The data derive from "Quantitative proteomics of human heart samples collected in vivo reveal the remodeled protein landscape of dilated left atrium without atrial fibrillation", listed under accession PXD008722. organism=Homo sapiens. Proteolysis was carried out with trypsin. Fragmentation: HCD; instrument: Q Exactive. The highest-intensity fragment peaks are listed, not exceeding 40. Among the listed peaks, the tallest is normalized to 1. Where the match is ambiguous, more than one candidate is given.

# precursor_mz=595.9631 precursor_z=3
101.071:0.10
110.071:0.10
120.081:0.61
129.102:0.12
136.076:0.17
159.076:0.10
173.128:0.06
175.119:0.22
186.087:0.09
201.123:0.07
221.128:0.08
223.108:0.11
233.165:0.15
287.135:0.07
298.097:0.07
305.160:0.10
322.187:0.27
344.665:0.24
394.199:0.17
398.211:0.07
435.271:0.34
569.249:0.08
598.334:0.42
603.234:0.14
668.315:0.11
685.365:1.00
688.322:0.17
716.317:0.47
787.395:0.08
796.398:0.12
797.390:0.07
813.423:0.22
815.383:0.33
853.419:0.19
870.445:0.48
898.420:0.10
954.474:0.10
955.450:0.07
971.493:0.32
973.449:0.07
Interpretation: FTC[+57.0215]HGLVTGQSYIFR
Posterior probability: 99%
Molecular formula: C81H120N22O22S | Calculated monoisotopic mass: 1784.8668 Da | Precursor error: +0.4 ppm | Share of listed intensity explained: 87% | Bond coverage: 10 of 14 | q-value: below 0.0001 | Taxon: Homo sapiens
Ions assigned:
101.071 → imm(Q)
110.071 → imm(H)
120.081 → imm(F)
136.076 → imm(Y)
159.076 → TG internal
173.128 → VT-CO internal
175.119 → y1
186.087 → GQ internal
201.123 → VT internal
221.128 → a2
287.135 → TGQ internal
298.097 → C[+57.0215]H internal
305.160 → y2-NH3
322.187 → y2
398.211 → y6-H2O++
435.271 → y3
598.334 → y4
603.234 → b5
685.365 → y5
688.322 → a6
716.317 → b6
787.395 → a7
796.398 → y6-NH3
813.423 → y6
815.383 → b7
853.419 → y7-NH3
870.445 → y7
898.420 → b8-H2O
954.474 → y8-NH3
955.450 → b9-H2O
971.493 → y8
973.449 → b9